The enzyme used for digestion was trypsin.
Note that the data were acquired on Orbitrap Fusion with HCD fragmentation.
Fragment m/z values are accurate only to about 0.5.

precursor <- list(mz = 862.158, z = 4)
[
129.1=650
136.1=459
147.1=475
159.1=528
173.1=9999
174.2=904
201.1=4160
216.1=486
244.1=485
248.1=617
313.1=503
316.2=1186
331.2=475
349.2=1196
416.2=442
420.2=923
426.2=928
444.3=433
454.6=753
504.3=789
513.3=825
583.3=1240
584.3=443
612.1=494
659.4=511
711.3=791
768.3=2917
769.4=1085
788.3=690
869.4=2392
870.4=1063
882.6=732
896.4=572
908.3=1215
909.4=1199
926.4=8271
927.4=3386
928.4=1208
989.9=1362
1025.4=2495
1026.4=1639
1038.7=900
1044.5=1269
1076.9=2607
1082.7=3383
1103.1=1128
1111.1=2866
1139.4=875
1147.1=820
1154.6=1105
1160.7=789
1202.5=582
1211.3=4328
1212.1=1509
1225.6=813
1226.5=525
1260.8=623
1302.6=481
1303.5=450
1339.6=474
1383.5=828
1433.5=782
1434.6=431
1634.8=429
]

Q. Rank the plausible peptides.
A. SLDGASVSENHEIYMKDSVSAAEVGTGQYATTK
Probability: 99%
Close rivals: none

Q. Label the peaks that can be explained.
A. 173.1 is a2; 926.4 is y9; 1211.3 is b23^2+; 201.1 is b2; 927.4 is y9 M+1; 1082.7 is y31^3+; 768.3 is y7; 1111.1 is b21^2+; 1025.4 is y10; 869.4 is y8; 1026.4 is y10 M+1; 1044.5 is y30^3+; 583.3 is y5; 908.3 is y9-H2O; 349.2 is y3; 316.2 is b3; 1154.6 is y11; 769.4 is y7 M+1; 870.4 is y8 M+1; 426.2 is b5-H2O; 420.2 is y4; 1383.5 is y14; 513.3 is y10^2+ or b6-H2O; 1225.6 is y12; 711.3 is y6; 129.1 is y1-H2O; 1260.8 is b24^2+; 248.1 is y2; 1226.5 is b12; 147.1 is y1; 331.2 is y3-H2O; 136.1 is imm. Y; 584.3 is y5 M+1; 416.2 is a5; 444.3 is b5

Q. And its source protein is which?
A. Band 4.1-like protein 3 (Epb41l3, Q9WV92), residues 451 to 483 (not unique: other genes encoding it, 1).

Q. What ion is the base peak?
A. The peak at m/z 173.1 comes from a2, that is, the first 2 residues (SL), charge 1+, minus CO.